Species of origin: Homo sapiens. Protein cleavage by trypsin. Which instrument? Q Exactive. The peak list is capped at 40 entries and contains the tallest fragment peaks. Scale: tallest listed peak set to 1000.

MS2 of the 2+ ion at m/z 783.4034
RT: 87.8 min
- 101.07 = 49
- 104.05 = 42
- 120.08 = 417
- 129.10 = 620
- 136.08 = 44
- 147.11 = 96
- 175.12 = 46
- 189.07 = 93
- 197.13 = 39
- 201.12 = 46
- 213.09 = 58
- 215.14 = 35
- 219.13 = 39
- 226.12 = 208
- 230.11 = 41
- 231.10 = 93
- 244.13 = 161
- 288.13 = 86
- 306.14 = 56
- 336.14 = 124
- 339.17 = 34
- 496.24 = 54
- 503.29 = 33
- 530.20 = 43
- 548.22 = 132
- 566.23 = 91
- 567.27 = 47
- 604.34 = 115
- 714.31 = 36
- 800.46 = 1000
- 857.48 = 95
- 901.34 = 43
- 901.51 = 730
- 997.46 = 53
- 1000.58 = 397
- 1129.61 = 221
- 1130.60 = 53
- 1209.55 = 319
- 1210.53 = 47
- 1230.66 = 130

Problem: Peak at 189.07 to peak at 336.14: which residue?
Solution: The gap is 147.07, which matches phenylalanine (F), residue mass 147.07.

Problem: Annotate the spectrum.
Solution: 104.05 [M immonium], 120.08 [F immonium], 175.12 [y1], 189.07 [b2], 197.13 [internal PV], 201.12 [internal VT], 213.09 [internal TE-H2O], 230.11 [internal TGA], 231.10 [internal TE], 288.13 [internal GFT-H2O], 306.14 [internal GFT], 336.14 [b3], 503.29 [y5], 548.22 [b5-H2O], 566.23 [b5], 604.34 [y6], 800.46 [y8], 901.51 [y9], 1000.58 [y10], 1129.61 [y11], 1230.66 [y12]

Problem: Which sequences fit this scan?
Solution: MGFTEVTPVTGASLR (0.99)

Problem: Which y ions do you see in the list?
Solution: y1, y5, y6, y8, y9, y10, y11 and y12.

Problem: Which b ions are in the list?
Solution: b2, b3 and b5.

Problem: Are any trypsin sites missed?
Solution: None present.